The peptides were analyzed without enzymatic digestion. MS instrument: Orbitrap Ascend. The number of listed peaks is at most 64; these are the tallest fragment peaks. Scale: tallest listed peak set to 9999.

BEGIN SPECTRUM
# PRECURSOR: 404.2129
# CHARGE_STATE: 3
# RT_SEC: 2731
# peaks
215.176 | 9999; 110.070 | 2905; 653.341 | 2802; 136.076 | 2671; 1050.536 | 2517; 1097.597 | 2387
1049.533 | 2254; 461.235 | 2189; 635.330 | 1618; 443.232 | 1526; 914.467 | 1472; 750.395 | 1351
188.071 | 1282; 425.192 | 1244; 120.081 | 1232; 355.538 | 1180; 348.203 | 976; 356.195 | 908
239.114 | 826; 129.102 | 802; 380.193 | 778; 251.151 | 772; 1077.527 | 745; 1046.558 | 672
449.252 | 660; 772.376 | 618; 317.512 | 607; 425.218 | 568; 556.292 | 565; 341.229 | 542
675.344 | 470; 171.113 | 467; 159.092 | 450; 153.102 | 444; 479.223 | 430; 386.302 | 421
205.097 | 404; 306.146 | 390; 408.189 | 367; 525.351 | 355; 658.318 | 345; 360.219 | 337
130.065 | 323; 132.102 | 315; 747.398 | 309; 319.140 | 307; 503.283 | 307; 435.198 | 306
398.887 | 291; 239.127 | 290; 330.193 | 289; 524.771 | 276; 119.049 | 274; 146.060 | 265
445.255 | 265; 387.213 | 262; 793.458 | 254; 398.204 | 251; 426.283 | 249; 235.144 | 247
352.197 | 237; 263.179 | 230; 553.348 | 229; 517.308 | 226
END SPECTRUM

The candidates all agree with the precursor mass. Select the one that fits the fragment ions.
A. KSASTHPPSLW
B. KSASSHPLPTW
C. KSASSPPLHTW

C

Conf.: confident
Fragment ions: immonium H 110.070; immonium W 159.092; y(1) 205.097; y(2) 306.146; PLH internal 348.203; LHT internal 352.197; b(4)-H2O 356.195; y(3)-H2O 425.192; PPLH internal 445.255; PLHT internal 449.252; b(5) 461.235; y(4) 556.292; y(5)-H2O 635.330; y(5) 653.341; y(6) 750.395